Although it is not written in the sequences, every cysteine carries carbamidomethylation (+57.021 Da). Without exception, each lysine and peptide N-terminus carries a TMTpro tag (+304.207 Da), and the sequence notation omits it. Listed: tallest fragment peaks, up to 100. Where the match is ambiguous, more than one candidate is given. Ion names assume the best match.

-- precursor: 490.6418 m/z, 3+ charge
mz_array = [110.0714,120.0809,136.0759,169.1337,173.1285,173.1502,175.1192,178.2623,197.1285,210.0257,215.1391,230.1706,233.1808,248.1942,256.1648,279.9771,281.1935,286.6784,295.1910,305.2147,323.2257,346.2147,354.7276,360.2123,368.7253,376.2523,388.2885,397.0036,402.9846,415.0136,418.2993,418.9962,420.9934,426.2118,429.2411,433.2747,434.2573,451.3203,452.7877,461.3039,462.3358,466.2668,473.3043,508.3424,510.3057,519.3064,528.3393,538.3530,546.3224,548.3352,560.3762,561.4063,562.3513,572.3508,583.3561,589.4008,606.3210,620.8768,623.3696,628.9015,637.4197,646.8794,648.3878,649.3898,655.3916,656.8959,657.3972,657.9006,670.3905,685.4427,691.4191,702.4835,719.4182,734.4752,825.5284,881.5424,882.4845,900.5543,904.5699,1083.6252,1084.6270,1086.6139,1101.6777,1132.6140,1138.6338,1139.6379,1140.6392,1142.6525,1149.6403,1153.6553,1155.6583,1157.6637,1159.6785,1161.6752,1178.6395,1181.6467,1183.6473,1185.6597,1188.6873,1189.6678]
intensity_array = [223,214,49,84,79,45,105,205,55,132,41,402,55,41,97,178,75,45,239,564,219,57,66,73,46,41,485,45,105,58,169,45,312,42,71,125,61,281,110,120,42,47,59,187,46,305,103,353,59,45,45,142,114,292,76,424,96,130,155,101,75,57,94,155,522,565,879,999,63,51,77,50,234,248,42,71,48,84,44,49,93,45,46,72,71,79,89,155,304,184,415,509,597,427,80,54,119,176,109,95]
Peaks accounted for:
mz,ion
451.3203,y1 +K
538.3530,y2 +S
637.4197,y3 +V
734.4752,y4 +P
881.5424,y5 +F
433.2747,b1 +Q
295.1910,b2^2 +R
368.7253,b3^2 +F
510.3057,b6^2 +PVS
572.3508,b2-17
286.6784,b2-17^2
719.4182,b3-17
360.2123,b3-17^2
120.0809,imm F
305.2147,whole tag
Sequence: QRFPVSK 90%
Molecular formula: C55[13C]14H114N14[15N]4O16 | Intensity explained: 18% | Bond coverage: 6 of 6 | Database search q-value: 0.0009 | Protein: Plasma alpha-L-fucosidase (Fuca2, Q99KR8) | Protein positions: 196-202

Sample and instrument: Sample origin: Mus musculus. Recorded for this sample: material: heart. Enzyme used for proteolysis: trypsin. Tandem mass spectra were obtained on Orbitrap Fusion Lumos by means of HCD fragmentation.